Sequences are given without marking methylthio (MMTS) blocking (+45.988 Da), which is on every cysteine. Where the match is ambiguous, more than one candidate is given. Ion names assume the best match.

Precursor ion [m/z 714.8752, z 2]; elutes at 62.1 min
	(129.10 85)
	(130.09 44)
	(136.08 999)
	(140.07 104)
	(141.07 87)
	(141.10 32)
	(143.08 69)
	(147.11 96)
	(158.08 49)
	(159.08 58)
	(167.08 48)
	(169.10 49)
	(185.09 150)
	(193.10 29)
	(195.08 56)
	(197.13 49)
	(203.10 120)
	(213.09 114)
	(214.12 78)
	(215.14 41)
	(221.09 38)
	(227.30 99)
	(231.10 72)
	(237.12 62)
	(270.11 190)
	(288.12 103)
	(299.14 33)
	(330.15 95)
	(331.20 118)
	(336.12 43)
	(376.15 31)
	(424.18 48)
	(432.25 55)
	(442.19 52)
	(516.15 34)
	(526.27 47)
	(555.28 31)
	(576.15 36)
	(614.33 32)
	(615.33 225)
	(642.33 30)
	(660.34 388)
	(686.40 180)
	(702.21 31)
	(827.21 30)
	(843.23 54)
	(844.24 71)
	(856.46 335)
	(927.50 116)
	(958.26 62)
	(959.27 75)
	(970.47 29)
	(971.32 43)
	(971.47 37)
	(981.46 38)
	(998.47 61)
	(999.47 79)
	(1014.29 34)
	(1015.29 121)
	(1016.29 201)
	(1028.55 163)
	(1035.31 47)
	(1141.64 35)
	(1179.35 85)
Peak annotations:
* 147.11 = y1
* 331.20 = y3
* 432.25 = y4
* 660.34 = y6
* 856.46 = y8
* 927.50 = y9
* 1028.55 = y10
* 1141.64 = y11
* 159.08 = b2
* 288.12 = b3
* 129.10 = y1-18
* 130.09 = y1-17
* 642.33 = y6-18
* 141.07 = b2-18
* 270.11 = b3-18
* 555.28 = b6-18
* 330.15 = internal PMT
* 526.27 = internal PVPMT
Candidates, best first:
* GTEITAPVPMTPSK | secure, 99%
Theoretical neutral mass: 1427.7330 Da
Error: +2.0 ppm
Matched intensity: 34%
Bonds covered: 9 of 13
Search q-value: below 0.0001
Observed mass: 1427.736 Da

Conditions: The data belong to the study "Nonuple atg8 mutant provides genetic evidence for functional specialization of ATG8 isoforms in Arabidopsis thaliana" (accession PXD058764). Sample species: Arabidopsis thaliana. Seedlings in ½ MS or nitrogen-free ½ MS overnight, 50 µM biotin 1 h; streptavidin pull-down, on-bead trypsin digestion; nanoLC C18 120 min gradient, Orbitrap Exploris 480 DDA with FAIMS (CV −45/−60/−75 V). Sample details: strain: Col-0; material: seedlings, 7-day-old; extract: streptavidin pull-down of biotinylated proteins, on-bead trypsin digest. For digestion, trypsin was used. Acquired on Orbitrap Exploris 480 with HCD.